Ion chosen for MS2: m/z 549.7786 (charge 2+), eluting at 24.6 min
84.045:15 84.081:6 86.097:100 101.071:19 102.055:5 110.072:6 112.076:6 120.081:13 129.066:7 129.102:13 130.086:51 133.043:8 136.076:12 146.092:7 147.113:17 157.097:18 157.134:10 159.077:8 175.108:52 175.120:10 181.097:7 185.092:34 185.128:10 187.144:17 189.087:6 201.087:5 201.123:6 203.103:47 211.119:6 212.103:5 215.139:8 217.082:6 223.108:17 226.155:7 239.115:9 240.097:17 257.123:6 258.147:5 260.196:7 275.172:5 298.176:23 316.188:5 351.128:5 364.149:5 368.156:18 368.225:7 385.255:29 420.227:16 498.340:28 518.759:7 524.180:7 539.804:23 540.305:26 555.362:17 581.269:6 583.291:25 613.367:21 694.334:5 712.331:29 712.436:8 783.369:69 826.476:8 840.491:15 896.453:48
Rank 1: TTLAEYC(cam)IK (prob. 0.99)
Theoretical neutral mass: 1097.5427 Da
Intensity explained: 61%
Bonds covered: 7 of 8
Neutral mass: 1097.543 Da
Residues whose order the peaks leave open: none
Explained peaks:
147.113: y1 +K
260.196: y2 +I
420.227: y3 +C(cam)
583.291: y4 +Y
712.331: y5 +E
783.369: y6 +A
896.453: y7 +L
203.103: b2 +TT
316.188: b3 +L
129.102: y1-H2O
130.086: y1-NH3
185.092: b2-H2O
298.176: b3-H2O
175.108: a2
157.134: internal LA-CO
185.128: internal LA
187.144: internal TL-CO
201.087: internal AE
215.139: internal TL
364.149: internal AEY
524.180: internal AEYC(cam)
84.045: imm. E-H2O
84.081: imm. K-NH3
86.097: imm. L/I
102.055: imm. E
133.043: imm. C(cam)
136.076: imm. Y

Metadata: Source organism: Homo sapiens. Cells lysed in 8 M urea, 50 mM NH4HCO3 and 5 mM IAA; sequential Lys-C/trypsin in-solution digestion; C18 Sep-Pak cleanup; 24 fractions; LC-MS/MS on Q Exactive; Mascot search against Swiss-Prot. Sample conditions: run type: fraction series; strain: MHCC97H; material: cells; health: hepatocellular carcinoma; method: Q Exactive, data-dependent LC-MS/MS; fraction: fraction 1. The method of fragmentation was HCD.